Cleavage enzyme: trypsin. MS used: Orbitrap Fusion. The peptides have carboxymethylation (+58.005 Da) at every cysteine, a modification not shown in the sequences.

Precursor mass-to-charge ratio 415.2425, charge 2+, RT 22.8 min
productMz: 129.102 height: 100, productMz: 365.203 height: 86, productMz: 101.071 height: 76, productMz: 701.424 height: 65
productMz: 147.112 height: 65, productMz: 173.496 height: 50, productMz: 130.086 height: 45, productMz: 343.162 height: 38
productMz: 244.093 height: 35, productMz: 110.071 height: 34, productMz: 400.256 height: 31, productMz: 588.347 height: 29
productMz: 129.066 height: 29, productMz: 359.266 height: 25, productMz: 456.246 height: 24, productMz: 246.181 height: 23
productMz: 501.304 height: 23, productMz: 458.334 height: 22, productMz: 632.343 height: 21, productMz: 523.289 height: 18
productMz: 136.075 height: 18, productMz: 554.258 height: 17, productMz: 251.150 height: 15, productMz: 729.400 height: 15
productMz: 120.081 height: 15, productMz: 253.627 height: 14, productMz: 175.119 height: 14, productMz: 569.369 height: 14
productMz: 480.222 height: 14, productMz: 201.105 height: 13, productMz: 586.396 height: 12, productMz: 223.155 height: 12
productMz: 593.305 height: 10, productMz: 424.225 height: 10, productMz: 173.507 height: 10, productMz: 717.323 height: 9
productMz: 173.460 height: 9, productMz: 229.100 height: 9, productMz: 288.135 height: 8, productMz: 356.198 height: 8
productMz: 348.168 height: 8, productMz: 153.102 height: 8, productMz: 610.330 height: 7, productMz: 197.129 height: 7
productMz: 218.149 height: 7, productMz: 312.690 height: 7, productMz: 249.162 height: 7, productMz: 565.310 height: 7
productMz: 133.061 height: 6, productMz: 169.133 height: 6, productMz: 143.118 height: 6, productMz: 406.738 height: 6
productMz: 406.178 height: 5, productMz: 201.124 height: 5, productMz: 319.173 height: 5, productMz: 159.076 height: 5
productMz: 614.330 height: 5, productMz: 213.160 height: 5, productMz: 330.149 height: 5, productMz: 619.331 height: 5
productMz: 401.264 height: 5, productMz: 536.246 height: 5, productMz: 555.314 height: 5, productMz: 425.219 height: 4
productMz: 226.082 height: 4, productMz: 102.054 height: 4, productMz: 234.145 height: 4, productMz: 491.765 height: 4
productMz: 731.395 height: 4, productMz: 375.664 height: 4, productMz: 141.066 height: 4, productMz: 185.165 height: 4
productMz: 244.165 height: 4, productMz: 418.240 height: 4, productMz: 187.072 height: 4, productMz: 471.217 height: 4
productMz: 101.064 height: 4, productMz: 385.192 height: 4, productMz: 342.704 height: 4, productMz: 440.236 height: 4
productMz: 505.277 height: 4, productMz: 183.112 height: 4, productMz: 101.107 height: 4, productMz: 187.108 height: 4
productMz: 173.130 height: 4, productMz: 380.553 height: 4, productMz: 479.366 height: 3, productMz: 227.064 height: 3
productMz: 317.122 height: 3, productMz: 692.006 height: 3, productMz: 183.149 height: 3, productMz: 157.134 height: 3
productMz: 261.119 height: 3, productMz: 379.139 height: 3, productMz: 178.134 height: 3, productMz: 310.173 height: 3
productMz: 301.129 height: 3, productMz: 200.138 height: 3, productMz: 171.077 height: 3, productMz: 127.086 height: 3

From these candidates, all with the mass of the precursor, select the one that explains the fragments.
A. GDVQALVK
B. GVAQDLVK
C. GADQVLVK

C, peptide GADQVLVK. Match counts for b and y ions: 4 for A, 5 for B and 9 for C.

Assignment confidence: 99%
Ions assigned: a2 101.071 | immonium K 101.107 | b2 129.066 | y1-H2O 129.102 | y1-NH3 130.086 | y1 147.112 | b3-H2O 226.082 | b3 244.093 | y2 246.181 | y6-NH3²⁺ 342.704 | int DQV 343.162 | y3 359.266 | int DQVL 456.246 | y4 458.334 | b5 471.217 | y5-NH3 569.369 | y5 586.396 | y6 701.424